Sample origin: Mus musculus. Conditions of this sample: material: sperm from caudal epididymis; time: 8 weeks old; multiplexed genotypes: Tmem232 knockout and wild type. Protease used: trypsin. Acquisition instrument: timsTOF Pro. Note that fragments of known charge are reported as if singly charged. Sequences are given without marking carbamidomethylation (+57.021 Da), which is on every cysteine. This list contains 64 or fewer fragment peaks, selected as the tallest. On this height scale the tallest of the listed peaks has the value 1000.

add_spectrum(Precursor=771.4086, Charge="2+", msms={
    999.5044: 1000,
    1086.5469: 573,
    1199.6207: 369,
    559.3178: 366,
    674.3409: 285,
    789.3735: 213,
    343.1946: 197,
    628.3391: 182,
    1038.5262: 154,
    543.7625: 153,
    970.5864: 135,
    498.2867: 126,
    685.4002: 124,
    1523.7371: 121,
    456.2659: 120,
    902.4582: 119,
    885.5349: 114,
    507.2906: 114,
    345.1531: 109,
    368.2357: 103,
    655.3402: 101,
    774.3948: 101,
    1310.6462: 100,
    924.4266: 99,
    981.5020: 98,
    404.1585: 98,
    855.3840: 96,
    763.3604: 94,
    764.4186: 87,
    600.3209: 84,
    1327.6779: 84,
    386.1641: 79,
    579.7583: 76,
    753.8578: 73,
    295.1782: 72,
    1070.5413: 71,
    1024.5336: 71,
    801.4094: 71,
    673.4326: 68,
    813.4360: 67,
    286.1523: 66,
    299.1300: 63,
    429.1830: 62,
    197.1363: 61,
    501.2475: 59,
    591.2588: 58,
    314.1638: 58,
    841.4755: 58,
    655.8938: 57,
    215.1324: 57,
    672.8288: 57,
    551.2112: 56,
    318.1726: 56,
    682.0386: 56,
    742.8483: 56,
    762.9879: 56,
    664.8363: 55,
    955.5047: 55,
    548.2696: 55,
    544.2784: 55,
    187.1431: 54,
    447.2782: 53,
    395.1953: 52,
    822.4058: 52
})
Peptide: TLQISPLDN[+0.9840]GDLVR (secure, 99%)
Modified residues: deamidation on N9; Formula: C66H112N18O24; Mass error: -4.6 ppm; Bonds covered: 8 of 13; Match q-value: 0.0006; Protein: Tyrosine-protein phosphatase non-receptor type 6 (Ptpn6, P29351)
Assignments:
- a2, 187.1431
- b3, 343.1946
- y7²⁺, 395.1953
- y5, 559.3178
- y11²⁺, 600.3209
- y12-H2O²⁺, 655.3402
- y6, 674.3409
- y7, 789.3735
- y8, 902.4582
- y9-H2O, 981.5020
- y9, 999.5044
- y10, 1086.5469
- y11, 1199.6207
- y12-NH3, 1310.6462
- y12, 1327.6779